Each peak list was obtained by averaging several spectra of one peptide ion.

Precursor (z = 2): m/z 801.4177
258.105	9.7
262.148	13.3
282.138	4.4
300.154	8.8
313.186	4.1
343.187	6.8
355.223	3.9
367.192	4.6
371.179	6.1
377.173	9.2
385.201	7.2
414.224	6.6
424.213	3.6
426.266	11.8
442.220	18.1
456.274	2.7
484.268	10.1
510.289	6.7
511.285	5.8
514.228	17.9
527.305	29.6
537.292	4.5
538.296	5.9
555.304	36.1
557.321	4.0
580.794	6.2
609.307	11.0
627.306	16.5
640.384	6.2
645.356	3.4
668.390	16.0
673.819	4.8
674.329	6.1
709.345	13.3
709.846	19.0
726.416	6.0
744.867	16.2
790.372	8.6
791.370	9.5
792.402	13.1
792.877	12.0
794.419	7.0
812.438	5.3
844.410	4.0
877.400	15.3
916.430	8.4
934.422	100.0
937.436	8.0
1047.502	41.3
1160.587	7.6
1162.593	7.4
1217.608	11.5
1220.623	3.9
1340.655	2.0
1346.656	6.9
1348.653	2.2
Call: LAAEGLIGSYIHDSR
Estimated probability: 99%
Not ruled out: none in contention
Modified residues: none; Elemental formula: C70H112N20O23; Bonds covered: 13 of 14
Peak annotations:
262.15 y2
377.17 y3
514.23 y4
627.31 y5
790.37 y6
877.40 y7
934.42 y8
1047.50 y9
1160.59 y10
580.79 y10++
1217.61 y11
609.31 y11++
1346.66 y12
673.82 y12++
709.35 y13++
744.87 y14++
385.20 b4
442.22 b5
555.30 b6
668.39 b7
812.44 b9
1340.66 b13
367.19 b4-H2O
424.21 b5-H2O
537.29 b6-H2O
794.42 b9-H2O
414.22 a5
527.31 a6
640.38 a7
792.40 parent-H2O++
258.11 internal AEG
282.14 internal EGL-H2O
300.15 internal EGL
674.33 y12++ 13C
709.85 y13++ 13C

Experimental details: This sample is of Zea mays origin. The method of fragmentation was CID.